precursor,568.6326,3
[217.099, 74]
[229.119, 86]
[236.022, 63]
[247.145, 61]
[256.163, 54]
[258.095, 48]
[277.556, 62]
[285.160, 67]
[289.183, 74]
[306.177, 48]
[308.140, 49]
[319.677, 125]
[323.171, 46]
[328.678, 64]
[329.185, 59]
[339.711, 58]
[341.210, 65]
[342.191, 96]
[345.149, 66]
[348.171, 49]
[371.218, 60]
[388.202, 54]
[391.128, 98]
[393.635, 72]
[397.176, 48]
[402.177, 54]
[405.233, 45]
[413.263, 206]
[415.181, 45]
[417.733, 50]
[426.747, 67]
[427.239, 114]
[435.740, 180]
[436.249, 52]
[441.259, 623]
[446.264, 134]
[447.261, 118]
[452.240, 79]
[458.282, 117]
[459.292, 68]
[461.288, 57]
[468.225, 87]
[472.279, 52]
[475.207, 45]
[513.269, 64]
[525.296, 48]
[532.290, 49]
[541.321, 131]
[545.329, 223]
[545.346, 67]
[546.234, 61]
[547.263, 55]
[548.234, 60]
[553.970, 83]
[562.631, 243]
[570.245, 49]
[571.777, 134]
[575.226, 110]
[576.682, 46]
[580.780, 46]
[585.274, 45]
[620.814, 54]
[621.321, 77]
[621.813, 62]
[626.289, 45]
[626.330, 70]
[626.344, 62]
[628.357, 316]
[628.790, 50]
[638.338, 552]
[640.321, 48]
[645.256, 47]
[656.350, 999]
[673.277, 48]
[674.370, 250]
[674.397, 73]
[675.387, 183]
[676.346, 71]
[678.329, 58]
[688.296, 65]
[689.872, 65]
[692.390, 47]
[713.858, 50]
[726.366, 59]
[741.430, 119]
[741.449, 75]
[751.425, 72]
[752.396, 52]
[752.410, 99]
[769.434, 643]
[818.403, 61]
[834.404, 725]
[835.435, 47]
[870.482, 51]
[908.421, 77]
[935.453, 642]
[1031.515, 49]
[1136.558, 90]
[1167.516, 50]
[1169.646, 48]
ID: [Carbamidomethyl]-RQVQSLTC[Carbamidomethyl]EVDALK
Conf.: favoured
Competing matches: -
Precursor neutral mass: 1702.876 Da
What each peak is:
446.264	y4
545.329	y5
674.370	y6
834.404	y7
935.453	y8
468.225	y8^2
342.191	b2
441.259	b3
285.160	b4^2
656.350	b5
328.678	b5^2
769.434	b6
870.482	b7
435.740	b7^2
1031.515	y9-NH3
638.338	b5-H2O
319.677	b5-H2O^2
751.425	b6-H2O
752.410	b6-NH3
571.777	b9-NH3^2
620.814	b10-H2O^2
678.329	b11-H2O^2
413.263	a3
628.357	a5
562.631	precursor-H2O^3
229.119	EV internal
329.185	QSL internal
391.128	TC[Carbamidomethyl]E internal
415.181	EVDA internal
621.321	b10-H2O^2 iso1

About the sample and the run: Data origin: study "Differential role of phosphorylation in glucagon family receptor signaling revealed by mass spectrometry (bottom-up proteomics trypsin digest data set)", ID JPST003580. The origin of the sample is Homo sapiens. Recorded for this sample: strain: FreeStyle 293-F; material: cells; treatment: glucagon (1-29); dose: 1 µM; time: 10 min. Protease: trypsin.